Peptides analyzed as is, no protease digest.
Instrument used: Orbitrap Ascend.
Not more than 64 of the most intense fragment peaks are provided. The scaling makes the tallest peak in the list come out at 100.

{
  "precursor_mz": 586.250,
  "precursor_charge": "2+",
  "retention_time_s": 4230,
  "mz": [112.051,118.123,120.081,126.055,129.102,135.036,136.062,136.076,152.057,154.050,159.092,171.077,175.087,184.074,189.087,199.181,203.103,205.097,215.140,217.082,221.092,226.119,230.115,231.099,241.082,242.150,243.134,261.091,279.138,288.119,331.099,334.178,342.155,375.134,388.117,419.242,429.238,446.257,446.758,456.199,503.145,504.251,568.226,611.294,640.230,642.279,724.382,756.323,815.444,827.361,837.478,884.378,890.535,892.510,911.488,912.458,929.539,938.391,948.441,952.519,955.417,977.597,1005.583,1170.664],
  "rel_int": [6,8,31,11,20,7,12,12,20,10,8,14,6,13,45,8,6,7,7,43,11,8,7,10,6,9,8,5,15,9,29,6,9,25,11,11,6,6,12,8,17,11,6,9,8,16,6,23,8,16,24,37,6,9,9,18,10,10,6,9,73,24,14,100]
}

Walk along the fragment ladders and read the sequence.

The precursor at m/z 586.250 with charge 2+ has a neutral mass of 1170.485 Da.

From the C-terminus, the y series, with water plus one proton (19.018) as its origin:
y1 205.097: +186.079 = W
y2 342.155: +137.058 = H
y3 456.199: +114.044 = N
y4 642.279: +186.080 = W
y5 756.323: +114.044 = N
y6 827.361: +71.038 = A
y7 884.378: +57.017 = G
y8 955.417: +71.039 = A
Delta mass, final y ion to intact peptide (MH+): 216.08 = perhaps C + L/I, or D + T, or E + S (order unknown)

Start at 1.007 (a proton) and follow the b series from the N-terminus:
b2 217.082: +216.075 = perhaps C + L/I, or D + T, or E + S (order unknown)
b3 288.119: +71.037 = A

Sequence with mass gaps: {216.075}AGANWNHW.

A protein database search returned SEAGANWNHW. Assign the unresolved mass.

SE accounts for the 216.075 gap (calc. 216.075).
The whole peptide comes to 1170.484 Da, against 1170.485 measured.

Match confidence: 0.99
Assigned peaks: 205.10 y1 +W | 342.16 y2 +H | 456.20 y3 +N | 642.28 y4 +W | 756.32 y5 +N | 827.36 y6 +A | 884.38 y7 +G | 955.42 y8 +A | 217.08 b2 +SE | 288.12 b3 +A | 938.39 y8-NH3 | 189.09 a2 | 159.09 W immonium